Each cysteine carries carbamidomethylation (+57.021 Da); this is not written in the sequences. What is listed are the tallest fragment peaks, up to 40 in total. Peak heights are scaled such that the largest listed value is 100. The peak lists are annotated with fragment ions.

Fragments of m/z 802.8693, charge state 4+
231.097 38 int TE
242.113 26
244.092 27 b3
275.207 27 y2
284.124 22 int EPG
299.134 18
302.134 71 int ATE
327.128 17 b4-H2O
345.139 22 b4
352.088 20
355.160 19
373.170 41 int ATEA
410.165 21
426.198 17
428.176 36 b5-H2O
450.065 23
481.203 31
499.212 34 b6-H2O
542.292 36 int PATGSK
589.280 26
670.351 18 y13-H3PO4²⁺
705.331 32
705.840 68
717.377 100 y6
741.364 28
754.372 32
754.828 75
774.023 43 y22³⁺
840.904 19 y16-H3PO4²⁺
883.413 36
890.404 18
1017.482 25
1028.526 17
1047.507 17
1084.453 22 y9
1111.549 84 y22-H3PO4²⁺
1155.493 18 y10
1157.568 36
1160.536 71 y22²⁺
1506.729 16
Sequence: GEGTTATEAAPATGSKPDEPGKAGET[Phospho]PSEEKK
Confidence: 90%
Calculated monoisotopic mass: 3207.4456 Da
Precursor error: +0.8 ppm
Matched intensity: 55%
Backbone bonds with an ion: 7 of 31
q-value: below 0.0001
Protein match: Neuromodulin (EGK_11312, G7MKD0)
Position in protein: 119-150
Precursor neutral mass: 3207.448 Da
Order not fixed by the main ion series: G1-G3, T5-A10, P11-K22, G24-T26, P27-E30

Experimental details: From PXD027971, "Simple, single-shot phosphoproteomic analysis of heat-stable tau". The study's record names Macaca mulatta and Rattus norvegicus. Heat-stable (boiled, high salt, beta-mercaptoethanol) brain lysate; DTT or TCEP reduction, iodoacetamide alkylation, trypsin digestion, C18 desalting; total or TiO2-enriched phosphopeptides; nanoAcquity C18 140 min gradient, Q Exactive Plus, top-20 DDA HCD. Sample conditions: material: dorsolateral prefrontal cortex; time: 28.6 years of age; age group: aged; extract: heat-stable fraction, TiO2 phosphopeptide enrichment. The peptides result from digestion with trypsin.